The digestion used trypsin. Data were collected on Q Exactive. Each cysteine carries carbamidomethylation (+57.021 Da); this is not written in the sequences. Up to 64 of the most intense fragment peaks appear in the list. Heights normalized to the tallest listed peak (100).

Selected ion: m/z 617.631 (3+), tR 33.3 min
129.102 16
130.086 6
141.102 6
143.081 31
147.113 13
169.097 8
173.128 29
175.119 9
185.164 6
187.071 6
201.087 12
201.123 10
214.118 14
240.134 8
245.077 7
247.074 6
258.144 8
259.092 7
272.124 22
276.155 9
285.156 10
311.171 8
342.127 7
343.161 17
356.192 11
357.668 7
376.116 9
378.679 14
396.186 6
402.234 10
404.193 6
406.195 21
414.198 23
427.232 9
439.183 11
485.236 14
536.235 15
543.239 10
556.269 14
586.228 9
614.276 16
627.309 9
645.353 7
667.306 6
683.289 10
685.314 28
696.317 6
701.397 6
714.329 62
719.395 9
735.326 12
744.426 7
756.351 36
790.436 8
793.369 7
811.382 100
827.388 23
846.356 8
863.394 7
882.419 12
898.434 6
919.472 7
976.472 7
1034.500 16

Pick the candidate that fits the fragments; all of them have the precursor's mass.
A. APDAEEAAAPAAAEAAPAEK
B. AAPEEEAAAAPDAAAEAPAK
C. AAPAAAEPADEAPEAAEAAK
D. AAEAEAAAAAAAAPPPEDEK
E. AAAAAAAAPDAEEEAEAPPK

Best fit: D
Count of matched b and y ions: 4 for A, 4 for B, 4 for C, 15 for D and 6 for E.

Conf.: 0.99
Annotation:
* 129.102 = y1-H2O
* 130.086 = y1-NH3
* 141.102 = int. AP-CO
* 143.081 = b2
* 147.113 = y1
* 169.097 = int. AP
* 201.087 = int. AE
* 214.118 = int. AAA
* 240.134 = int. AAP
* 245.077 = int. ED
* 258.144 = y2-H2O
* 272.124 = b3
* 276.155 = y2
* 285.156 = int. AAAA
* 311.171 = int. AAAP
* 342.127 = int. PED
* 343.161 = b4
* 357.668 = y6²⁺
* 406.195 = y7²⁺
* 439.183 = int. PPED
* 536.235 = int. PPPED
* 543.239 = b6
* 614.276 = b7
* 667.306 = b8-H2O
* 685.314 = b8
* 696.317 = y6-H2O
* 714.329 = y6
* 756.351 = b9
* 793.369 = y7-H2O
* 811.382 = y7
* 827.388 = b10
* 882.419 = y8